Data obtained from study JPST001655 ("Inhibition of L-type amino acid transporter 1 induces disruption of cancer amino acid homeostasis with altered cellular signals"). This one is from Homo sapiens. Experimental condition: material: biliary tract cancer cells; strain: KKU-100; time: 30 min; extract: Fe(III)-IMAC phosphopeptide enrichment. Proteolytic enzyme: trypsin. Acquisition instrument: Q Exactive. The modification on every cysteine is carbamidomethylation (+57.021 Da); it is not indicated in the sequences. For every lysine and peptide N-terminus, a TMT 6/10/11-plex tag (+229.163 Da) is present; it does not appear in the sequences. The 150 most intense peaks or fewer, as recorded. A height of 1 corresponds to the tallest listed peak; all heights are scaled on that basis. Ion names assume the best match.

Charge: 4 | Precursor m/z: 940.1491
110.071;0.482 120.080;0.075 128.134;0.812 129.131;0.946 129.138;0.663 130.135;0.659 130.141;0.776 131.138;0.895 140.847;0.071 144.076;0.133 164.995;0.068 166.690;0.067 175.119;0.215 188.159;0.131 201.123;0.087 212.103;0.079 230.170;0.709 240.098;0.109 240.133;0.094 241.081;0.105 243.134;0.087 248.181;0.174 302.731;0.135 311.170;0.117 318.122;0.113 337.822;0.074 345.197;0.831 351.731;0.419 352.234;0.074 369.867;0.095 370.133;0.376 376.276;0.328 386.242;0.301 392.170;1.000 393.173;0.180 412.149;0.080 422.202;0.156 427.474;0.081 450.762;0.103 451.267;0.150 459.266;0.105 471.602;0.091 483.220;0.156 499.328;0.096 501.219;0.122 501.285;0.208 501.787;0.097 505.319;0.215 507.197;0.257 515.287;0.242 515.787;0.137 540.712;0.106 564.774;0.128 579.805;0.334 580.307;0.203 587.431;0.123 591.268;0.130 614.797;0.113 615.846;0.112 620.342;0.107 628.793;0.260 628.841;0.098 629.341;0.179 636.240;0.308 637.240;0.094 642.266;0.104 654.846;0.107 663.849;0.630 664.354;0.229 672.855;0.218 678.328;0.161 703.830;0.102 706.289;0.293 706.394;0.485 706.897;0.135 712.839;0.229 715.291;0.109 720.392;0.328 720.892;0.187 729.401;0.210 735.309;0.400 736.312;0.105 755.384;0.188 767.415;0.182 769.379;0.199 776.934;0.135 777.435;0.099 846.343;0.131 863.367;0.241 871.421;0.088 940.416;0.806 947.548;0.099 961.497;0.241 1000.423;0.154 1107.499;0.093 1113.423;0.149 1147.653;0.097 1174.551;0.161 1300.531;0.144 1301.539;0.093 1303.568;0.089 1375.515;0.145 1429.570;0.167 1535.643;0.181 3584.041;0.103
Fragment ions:
392.170  y3
129.131  reporter
131.138  reporter
128.134  reporter
130.141  reporter
230.170  cleaved tag
129.138  reporter
130.135  reporter
110.071  immonium H
351.731  b2^2
735.309  y6
579.805  b6-H3PO4^2
636.240  y5
386.242  b3-H3PO4^2
706.289  y12-H2O^2
628.793  b6^2
507.197  y4
515.287  b5-H3PO4^2
863.367  y7
712.839  b8-H3PO4^2
175.119  y1
580.307  b6-H3PO4^2 M+1
769.379  b9-H3PO4^2
393.173  y3 M+1
629.341  b7-H3PO4^2
1429.570  y12
678.328  b7^2
1000.423  y8
1300.531  y11
515.787  b5-H3PO4^2 M+1
846.343  y7-NH3
587.431  b1
318.122  y2-NH3
715.291  y12^2
736.312  y6 M+1
450.762  b4-H3PO4^2
637.240  y5 M+1
1301.539  y11 M+1
352.234  b2^2 M+1
Plausible peptides: {"KDS(+79.97)EEEVS(+79.97)LLGS(+79.97)QDIEEGNHQVEDGCR": 0.98}
PTMs: phosphorylation on S3, phosphorylation on S8 and phosphorylation on S12 | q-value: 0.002 | From protein: V-type proton ATPase 116 kDa subunit a 2 (ATP6V0A2, Q9Y487) | Species: Homo sapiens | Residues whose order the peaks leave open: S3-E6, S8-I15, E17-N19, G25-C26